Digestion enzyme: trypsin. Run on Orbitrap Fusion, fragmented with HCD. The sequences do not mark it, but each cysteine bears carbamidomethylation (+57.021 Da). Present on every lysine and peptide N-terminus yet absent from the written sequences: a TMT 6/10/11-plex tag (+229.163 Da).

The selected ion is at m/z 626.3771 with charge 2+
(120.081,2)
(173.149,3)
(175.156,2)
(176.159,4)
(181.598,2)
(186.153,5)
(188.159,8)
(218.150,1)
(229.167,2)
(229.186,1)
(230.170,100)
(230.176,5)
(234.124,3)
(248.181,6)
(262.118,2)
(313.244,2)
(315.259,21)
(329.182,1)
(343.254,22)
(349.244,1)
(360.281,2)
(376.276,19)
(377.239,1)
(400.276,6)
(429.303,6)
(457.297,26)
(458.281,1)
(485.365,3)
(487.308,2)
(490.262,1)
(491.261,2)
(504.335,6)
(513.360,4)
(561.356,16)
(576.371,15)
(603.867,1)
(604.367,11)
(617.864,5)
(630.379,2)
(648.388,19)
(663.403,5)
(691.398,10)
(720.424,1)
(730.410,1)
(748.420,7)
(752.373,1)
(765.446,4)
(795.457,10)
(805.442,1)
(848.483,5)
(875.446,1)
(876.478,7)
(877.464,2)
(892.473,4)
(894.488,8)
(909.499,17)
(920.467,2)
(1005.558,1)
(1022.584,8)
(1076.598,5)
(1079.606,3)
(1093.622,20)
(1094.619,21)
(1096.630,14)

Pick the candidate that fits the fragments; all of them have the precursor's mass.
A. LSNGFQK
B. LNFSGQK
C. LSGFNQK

The answer is B, LNFSGQK. Matched b and y fragment ions: 6 for A, 12 for B and 8 for C.

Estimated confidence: very high, 99%
Ions assigned:
F immonium 120.08
whole tag 230.17
int. NF-CO 234.12
int. NF 262.12
a(1)+ 315.26
b(1)+ 343.25
y(1)+ 376.28
a(2)+ 429.30
b(2)+ 457.30
y(2)-NH3+ 487.31
y(2)+ 504.34
y(3)+ 561.36
a(3)+ 576.37
b(3)+ 604.37
precursor-NH3++ 617.86
y(4)-H2O+ 630.38
y(4)+ 648.39
a(4)+ 663.40
b(4)+ 691.40
a(5)+ 720.42
b(5)-H2O+ 730.41
b(5)+ 748.42
y(5)+ 795.46
a(6)+ 848.48
b(6)+ 876.48
y(6)-NH3+ 892.47
y(6)+ 909.50